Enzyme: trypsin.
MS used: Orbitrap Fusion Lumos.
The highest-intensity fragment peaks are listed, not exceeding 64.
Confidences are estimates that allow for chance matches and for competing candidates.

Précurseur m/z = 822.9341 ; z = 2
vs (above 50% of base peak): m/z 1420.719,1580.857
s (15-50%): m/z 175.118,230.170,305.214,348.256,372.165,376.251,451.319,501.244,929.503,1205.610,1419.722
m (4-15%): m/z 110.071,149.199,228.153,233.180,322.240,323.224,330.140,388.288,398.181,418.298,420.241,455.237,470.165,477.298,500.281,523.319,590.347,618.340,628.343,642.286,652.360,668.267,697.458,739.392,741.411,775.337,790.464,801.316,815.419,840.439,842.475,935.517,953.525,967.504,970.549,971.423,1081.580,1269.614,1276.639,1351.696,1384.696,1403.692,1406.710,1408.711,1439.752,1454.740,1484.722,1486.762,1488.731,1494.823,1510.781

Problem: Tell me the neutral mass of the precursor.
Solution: Multiplying (m/z − 1.00728) by 2 gives a neutral mass of 1643.854 Da.

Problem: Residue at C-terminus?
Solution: Arginine [R].

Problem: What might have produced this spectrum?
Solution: [TMTpro]-AFESTLQLM[Oxidation]ER - 99%

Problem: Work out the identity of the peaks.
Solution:
175.118  y1
305.214  intact tag
348.256  a1
376.251  b1
500.281  y4-CH4SO
523.319  b2
628.343  y5-CH4SO
652.360  b3
739.392  b4
840.439  b5
842.475  y7-CH4SO
929.503  y8-CH4SO
935.517  b6-H2O
953.525  b6
1081.580  b7
1205.610  y10-CH4SO
1269.614  y10

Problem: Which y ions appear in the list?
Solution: y1 and y10.

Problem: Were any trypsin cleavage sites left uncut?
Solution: No.